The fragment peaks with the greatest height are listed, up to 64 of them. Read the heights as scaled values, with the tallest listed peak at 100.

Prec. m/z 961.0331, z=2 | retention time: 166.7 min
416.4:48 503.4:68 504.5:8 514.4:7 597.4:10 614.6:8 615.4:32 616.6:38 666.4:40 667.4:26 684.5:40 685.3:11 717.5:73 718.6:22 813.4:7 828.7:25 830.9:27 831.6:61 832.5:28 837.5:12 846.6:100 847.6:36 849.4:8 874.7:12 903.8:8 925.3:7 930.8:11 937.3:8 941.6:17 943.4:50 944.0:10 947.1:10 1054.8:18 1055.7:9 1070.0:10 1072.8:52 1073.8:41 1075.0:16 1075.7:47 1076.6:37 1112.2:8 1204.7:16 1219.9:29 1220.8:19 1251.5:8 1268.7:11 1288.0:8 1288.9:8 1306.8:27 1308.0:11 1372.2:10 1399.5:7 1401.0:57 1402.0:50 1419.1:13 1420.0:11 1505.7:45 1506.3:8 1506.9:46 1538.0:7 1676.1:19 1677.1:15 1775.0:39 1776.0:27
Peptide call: (+43.01)-LVEETSFLIETLSGLVK (confidence 90%)
Mods: carbamylation on the N-terminus
Calculated mass: 1920.0456 Da
Share of listed intensity explained: 63%
Residues the ladder does not order: L1-E4, G14-L15
Interpreted peaks:
mz,ion
416.4,y4
503.4,y5
616.6,y6
717.5,y7
846.6,y8
1072.8,y10
1219.9,y11
1306.8,y12
514.4,b4
615.4,b5
849.4,b7
1075.7,b9
1204.7,b10
1676.1,b15
1775.0,b16
941.6,y9-18
1054.8,y10-18
1288.9,y12-18
597.4,b5-18
684.5,b6-18
831.6,b7-18
504.5,y5 isotope
685.3,b6-18 isotope
718.6,y7 isotope
832.5,b7-18 isotope
847.6,y8 isotope
1073.8,y10 isotope
1076.6,b9 isotope
1220.8,y11 isotope
1677.1,b15 isotope
1776.0,b16 isotope

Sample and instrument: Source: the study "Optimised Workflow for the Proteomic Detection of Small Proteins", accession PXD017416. Sample organism: Bacillus subtilis subsp. subtilis str. 168. Digestion: trypsin. Method used for fragmentation: CID. The fragment scans are low resolution (about ±0.5 m/z).